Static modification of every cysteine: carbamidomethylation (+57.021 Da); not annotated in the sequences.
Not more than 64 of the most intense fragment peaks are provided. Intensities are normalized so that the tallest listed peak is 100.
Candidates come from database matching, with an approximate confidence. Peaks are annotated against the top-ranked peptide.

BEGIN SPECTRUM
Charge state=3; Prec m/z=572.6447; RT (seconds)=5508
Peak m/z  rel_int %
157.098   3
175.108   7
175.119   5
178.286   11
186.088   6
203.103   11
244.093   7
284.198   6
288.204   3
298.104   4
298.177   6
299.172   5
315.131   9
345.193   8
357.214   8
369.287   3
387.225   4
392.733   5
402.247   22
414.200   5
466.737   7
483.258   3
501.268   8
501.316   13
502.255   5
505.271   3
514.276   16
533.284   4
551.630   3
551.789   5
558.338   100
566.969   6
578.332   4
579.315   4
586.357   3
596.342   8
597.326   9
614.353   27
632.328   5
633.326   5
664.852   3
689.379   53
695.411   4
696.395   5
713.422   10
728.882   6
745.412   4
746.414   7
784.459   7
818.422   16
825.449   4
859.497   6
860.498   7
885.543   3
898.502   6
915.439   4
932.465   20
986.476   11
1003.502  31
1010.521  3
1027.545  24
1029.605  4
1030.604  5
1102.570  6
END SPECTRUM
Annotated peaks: 175.119 y(1) +R; 288.204 y(2) +L; 402.247 y(3) +N; 501.316 y(4) +V; 558.338 y(5) +G; 689.379 y(6) +M; 345.193 y(6)²⁺; 818.422 y(7) +E; 932.465 y(8) +N; 466.737 y(8)²⁺; 1003.502 y(9) +A; 502.255 y(9)²⁺; 1102.570 y(10) +V; 551.789 y(10)²⁺; 203.103 b(2) +TT; 387.225 b(4) +LA; 501.268 b(5) +N; 614.353 b(6) +I; 713.422 b(7) +V; 784.459 b(8) +A; 898.502 b(9) +N; 1027.545 b(10) +E; 915.439 y(8)-NH3; 986.476 y(9)-NH3; 298.177 b(3)-H2O; 483.258 b(5)-H2O; 596.342 b(6)-H2O; 597.326 b(6)-NH3; 695.411 b(7)-H2O; 696.395 b(7)-NH3; 1010.521 b(10)-NH3; 175.108 a(2); 586.357 a(6); 566.969 parent-NH3³⁺; 157.098 int GV; 186.088 int AN; 244.093 int NE; 284.198 int IVA; 299.172 int LAN; 315.131 int ANE; 414.200 int VANE
Best candidate: TTLANIVANEMGVNLR - 0.99
PTMs: none
Molecular formula: C72H126N22O24S
Monoisotopic mass: 1714.9036 Da
Precursor mass error: +5.0 ppm
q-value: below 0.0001
Protein match: Holliday junction branch migration complex subunit RuvB (ruvB, P0A813)
Location: 69-84
Protein's organism: Escherichia coli
Order taken from the database: L3-A4

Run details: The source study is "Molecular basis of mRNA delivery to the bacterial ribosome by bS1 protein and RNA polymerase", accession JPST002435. The specimen is from Escherichia coli. Recorded for this sample: fraction: peptide SEC fraction 10. The protease here was trypsin. Instrument used: Orbitrap Fusion Lumos. Fragmentation used: HCD.